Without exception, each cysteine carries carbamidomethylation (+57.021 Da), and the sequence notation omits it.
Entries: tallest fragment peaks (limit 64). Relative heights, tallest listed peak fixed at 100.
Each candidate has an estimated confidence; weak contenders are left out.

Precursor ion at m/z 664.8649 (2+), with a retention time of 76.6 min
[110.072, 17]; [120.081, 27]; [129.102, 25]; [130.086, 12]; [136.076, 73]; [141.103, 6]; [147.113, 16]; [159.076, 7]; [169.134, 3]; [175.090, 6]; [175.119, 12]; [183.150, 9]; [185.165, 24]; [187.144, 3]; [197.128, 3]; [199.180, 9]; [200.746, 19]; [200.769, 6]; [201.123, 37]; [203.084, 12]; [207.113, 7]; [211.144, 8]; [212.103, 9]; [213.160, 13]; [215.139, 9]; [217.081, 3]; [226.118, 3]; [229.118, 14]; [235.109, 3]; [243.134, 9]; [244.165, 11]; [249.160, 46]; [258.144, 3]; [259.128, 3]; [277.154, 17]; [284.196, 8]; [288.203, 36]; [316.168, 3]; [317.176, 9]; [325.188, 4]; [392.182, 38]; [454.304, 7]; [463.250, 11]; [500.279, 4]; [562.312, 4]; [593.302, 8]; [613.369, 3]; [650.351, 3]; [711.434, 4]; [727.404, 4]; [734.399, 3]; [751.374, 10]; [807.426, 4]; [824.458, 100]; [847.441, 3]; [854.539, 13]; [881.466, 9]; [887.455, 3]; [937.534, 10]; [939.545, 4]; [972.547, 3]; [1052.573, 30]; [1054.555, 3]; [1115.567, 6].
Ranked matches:
  YLDLPNLPDIR (confidence 99%)
Modifications: none
Formula: C61H97N15O18
Calculated mass: 1327.7136 Da
Precursor mass error: +1.2 ppm
Intensity explained: 56%
Bond coverage: 8 of 10
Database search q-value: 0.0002
Source protein: UDP-glucuronosyltransferase (LOC727593, A0A7M7INZ9)
Species: Apis mellifera
Measured neutral mass: 1327.715 Da
Labelled peaks: 136.076 [imm(Y)]; 175.119 [y1]; 183.150 [internal LP-CO]; 201.123 [internal LD-CO]; 211.144 [internal LP]; 212.103 [internal PN]; 229.118 [internal LD]; 249.160 [a2]; 277.154 [b2]; 288.203 [y2]; 325.188 [internal LPN]; 392.182 [b3]; 500.279 [y4]; 613.369 [y5]; 650.351 [internal PNLPDI]; 727.404 [y6]; 807.426 [y7-NH3]; 824.458 [y7]; 937.534 [y8]; 1052.573 [y9]
Likely interfering peptide: VIAYFATVGASTK, 2+, precursor 664.37. Ions: 147.113 [y1]; 213.160 [b2]; 284.196 [b3]; 463.250 [y5]; 734.399 [y8]; 881.466 [y9]; 1115.567 [y11]

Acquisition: Material from Apis mellifera was analysed. Nurse bee antennae homogenized in liquid nitrogen, urea/thiourea/CHAPS lysis, trypsin digestion, high pH reversed-phase fractionation into 7 fractions; nano-LC-MS/MS on Q Exactive HF with EASY-nLC 1200; label-free quantification in PEAKS. Proteolysis was carried out with trypsin.